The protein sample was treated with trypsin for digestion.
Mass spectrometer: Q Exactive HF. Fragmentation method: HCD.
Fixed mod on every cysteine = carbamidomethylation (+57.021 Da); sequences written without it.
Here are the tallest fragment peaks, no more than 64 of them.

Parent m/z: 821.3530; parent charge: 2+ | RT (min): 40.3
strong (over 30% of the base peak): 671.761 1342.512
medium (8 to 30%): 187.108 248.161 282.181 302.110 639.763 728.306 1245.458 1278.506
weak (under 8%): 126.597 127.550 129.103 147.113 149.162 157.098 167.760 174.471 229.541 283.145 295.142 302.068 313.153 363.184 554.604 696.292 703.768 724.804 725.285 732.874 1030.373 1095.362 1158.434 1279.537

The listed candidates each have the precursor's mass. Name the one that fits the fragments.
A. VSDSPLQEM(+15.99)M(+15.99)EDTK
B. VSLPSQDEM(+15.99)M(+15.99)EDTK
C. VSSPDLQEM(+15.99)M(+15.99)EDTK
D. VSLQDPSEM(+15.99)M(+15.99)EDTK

(B)

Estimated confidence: near certain, 99%
Labelled peaks: 129.103 [y1-H2O+], 147.113 [y1+], 187.108 [b2+], 248.161 [y2+], 282.181 [b3-H2O+], 295.142 [internal PSQ-H2O], 313.153 [internal PSQ], 363.184 [y3+], 639.763 [y11-CH4SO++], 671.761 [y11++], 728.306 [y12++], 1030.373 [y8+], 1158.434 [y9+], 1245.458 [y10+], 1279.537 [b11+], 1342.512 [y11+]